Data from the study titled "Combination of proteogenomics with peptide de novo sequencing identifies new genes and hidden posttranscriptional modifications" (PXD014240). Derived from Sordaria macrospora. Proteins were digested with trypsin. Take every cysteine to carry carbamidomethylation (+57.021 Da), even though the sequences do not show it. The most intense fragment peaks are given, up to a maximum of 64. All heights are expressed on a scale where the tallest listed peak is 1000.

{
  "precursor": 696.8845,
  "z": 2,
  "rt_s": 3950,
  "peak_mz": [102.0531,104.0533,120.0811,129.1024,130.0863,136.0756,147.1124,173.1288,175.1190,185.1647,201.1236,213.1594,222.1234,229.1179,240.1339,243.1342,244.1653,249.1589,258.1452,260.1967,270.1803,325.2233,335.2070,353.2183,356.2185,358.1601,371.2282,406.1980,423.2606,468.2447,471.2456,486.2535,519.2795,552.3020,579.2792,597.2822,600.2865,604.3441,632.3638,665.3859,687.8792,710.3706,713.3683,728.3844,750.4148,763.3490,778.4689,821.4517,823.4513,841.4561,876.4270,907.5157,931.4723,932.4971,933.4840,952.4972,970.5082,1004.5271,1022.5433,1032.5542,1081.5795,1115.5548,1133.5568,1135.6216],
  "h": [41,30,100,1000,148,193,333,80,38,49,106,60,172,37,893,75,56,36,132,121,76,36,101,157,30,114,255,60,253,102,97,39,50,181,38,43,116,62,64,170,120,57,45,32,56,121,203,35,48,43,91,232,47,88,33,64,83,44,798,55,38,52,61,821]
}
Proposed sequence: EKIDELLEYIK (very high)
Monoisotopic mass: 1391.7548 Da | From protein: Structural maintenance of chromosomes protein (SMACR_01999, A0A8S8ZS30) | Measured neutral mass: 1391.754 Da
Labelled peaks:
102.0531  a1
129.1024  y1-H2O
130.0863  y1-NH3
136.0756  Y immonium
147.1124  y1
201.1236  int. ID-CO
229.1179  int. ID
240.1339  b2-H2O
243.1342  int. EL
258.1452  b2
260.1967  y2
353.2183  b3-H2O
356.2185  int. ELL
358.1601  int. IDE
371.2282  b3
406.1980  int. LEY
423.2606  y3
468.2447  b4-H2O
471.2456  int. IDEL
486.2535  b4
519.2795  int. LLEY
552.3020  y4
597.2822  b5-H2O
632.3638  y10++
665.3859  y5
687.8792  parent-H2O++
710.3706  b6-H2O
728.3844  b6
778.4689  y6
823.4513  b7-H2O
841.4561  b7
907.5157  y7
952.4972  b8-H2O
970.5082  b8
1004.5271  y8-H2O
1022.5433  y8
1115.5548  b9-H2O
1133.5568  b9
1135.6216  y9